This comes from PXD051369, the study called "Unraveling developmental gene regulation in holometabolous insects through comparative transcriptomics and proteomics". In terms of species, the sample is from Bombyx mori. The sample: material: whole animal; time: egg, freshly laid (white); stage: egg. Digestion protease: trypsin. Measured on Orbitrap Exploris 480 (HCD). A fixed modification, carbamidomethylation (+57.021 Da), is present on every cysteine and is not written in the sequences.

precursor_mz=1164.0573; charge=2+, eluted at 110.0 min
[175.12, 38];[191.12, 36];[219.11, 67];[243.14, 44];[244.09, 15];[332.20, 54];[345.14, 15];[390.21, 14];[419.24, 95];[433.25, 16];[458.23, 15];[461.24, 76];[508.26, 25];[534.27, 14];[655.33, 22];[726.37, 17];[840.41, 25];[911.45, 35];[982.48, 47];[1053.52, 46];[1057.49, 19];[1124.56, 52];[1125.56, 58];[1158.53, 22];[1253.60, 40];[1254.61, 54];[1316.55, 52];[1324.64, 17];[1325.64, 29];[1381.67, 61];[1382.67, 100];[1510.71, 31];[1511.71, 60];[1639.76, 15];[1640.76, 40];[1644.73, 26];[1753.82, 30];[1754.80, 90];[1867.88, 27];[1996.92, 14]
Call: AFIEINEEGAEAAAANAFTMTR
Reliability: very strong, 99%
Calculated mass: 2326.0900 Da; Mass error: +4.3 ppm; Intensity explained: 66%; Observed mass: 2326.100 Da; Order not shown by the fragments: A1-F2, I5-N6, T19-T21
Fragment annotation:
| m/z | ion |
|---|---|
| 1382.67 | y14 13C |
| 461.24 | b4 |
| 219.11 | b2 |
| 1381.67 | y14 |
| 1125.56 | y11 13C |
| 1254.61 | y12 13C |
| 332.20 | b3 |
| 1124.56 | y11 |
| 982.48 | y9 |
| 1053.52 | y10 |
| 243.14 | IE internal |
| 1253.60 | y12 |
| 175.12 | y1 |
| 191.12 | a2 |
| 911.45 | y8 |
| 1510.71 | y15 |
| 840.41 | y7 |
| 508.26 | y4 |
| 655.33 | y5 |
| 1057.49 | b10-17 |
| 1324.64 | y13 |
| 726.37 | y6 |
| 433.25 | a4 |
| 244.09 | NE internal |
| 1639.76 | y16 |
| 390.21 | FIE internal |